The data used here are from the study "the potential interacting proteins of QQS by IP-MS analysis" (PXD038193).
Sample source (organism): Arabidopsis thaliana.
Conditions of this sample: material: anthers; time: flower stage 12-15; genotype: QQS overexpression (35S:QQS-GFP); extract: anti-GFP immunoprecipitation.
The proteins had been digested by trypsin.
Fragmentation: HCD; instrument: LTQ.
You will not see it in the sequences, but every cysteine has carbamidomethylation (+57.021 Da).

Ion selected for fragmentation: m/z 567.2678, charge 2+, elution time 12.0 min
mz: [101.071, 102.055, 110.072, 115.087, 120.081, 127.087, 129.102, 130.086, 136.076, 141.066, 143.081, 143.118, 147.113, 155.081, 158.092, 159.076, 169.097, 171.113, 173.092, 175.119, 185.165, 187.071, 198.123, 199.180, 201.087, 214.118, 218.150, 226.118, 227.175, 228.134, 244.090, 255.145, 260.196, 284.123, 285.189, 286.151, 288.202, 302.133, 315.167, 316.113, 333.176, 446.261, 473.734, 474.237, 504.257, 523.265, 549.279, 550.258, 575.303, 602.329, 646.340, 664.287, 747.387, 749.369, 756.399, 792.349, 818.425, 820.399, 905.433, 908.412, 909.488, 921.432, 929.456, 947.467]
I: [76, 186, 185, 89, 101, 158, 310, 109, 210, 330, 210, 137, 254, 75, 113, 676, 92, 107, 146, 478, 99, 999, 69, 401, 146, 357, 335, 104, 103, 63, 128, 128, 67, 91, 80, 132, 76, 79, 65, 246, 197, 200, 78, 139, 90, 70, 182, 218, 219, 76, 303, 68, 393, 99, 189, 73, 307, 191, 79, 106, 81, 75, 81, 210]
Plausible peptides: {"GEEATAELDAK": 0.99}
Modifications: none
Calculated mass: 1132.5248 Da
Error: -3.3 ppm
Bonds covered: 9 of 10
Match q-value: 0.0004
Order taken from the database: G1-E2
Labelled peaks: immonium E at 102.055, y1-18 at 129.102, y1-17 at 130.086, y1 at 147.113, int. AT-18 at 155.081, a2 at 159.076, int. AT at 173.092, b2 at 187.071, int. EA at 201.087, y2 at 218.150, int. EAT-18 at 284.123, int. EAT at 302.133, y3-18 at 315.167, b3 at 316.113, y3 at 333.176, y4 at 446.261, y9^2+ at 474.237, y5 at 575.303, y6 at 646.340, y7 at 747.387, y8 at 818.425, y9-18 at 929.456, y9 at 947.467